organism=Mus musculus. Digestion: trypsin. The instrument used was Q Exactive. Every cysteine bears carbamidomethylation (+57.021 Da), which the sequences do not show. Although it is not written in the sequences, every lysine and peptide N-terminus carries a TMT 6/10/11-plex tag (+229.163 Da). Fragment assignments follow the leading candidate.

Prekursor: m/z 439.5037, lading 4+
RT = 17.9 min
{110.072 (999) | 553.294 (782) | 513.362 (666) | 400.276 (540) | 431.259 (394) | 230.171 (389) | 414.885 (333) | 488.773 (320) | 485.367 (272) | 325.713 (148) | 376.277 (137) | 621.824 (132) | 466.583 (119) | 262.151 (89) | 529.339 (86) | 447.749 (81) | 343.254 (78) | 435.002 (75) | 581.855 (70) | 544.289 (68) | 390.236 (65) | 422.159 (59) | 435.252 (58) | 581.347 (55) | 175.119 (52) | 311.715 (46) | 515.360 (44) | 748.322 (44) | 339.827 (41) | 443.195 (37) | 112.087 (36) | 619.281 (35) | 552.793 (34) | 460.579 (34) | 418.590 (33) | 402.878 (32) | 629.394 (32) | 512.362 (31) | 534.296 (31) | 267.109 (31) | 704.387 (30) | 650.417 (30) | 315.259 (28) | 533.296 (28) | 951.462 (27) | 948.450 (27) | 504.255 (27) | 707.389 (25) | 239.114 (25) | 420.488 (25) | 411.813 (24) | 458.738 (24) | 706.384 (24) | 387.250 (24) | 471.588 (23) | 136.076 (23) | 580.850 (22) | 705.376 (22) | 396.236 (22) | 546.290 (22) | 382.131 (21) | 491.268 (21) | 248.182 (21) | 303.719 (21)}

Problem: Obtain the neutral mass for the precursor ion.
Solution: 1753.986 Da, i.e. (m/z − 1.00728) × 4.

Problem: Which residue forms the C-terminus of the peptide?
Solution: Lysine, K.

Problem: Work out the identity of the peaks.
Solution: 110.072: imm. H | 112.087: imm. R-NH3 | 230.171: cleaved tag | 239.114: HE-CO internal | 267.109: HE internal | 315.259: a1 | 325.713: b4++ | 343.254: b1 | 376.277: y1 | 390.236: b5++ | 400.276: b2 | 414.885: y8+++ | 431.259: y5++ | 435.002: precursor-H2O++++ | 435.252: precursor-NH3++++ | 447.749: b6++ | 460.579: b10+++ | 471.588: y10+++ | 485.367: a3 | 488.773: y6++ | 491.268: b7++ | 513.362: b3 | 544.289: y7-H2O++ | 546.290: b8-H2O++ | 553.294: y7++ | 621.824: y8++ | 629.394: y3-NH3 | 650.417: b4

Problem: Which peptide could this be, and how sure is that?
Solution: LGIHEDSQNRK
Conf.: 0.99

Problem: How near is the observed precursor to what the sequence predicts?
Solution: The computed m/z is 439.5033; the error is therefore +0.9 ppm.

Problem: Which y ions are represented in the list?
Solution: y1, y5, y6, y7, y8 and y10.